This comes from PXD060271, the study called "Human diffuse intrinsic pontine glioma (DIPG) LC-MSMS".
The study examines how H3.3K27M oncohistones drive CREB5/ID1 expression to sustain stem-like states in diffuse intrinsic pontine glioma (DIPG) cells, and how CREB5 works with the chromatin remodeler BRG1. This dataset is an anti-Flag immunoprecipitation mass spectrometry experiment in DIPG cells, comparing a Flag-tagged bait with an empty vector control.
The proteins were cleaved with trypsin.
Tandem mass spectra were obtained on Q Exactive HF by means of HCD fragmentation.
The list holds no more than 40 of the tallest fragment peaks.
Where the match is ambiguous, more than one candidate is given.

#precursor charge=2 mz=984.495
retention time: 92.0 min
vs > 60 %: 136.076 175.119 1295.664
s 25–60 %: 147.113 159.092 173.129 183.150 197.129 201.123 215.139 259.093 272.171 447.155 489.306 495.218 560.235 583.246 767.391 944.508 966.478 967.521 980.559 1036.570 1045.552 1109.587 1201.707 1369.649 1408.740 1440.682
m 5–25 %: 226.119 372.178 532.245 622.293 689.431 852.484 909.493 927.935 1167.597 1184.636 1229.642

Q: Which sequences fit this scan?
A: GMEELIWEQYTVTLQK
Match probability: 0.99

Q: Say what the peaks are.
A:
y10 1295.664
immonium Y 136.076
y4 489.306
y1 147.113
y9 1109.587
b5 560.235
immonium W 159.092
y11 1408.740
b4 447.155
y8 980.559
y6 689.431
EEL internal 372.178
y7 852.484
a5 532.245

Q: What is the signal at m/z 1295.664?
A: m/z 1295.664 is due to y10, that is, the last 10 residues (WEQYTVTLQK), charge 1+.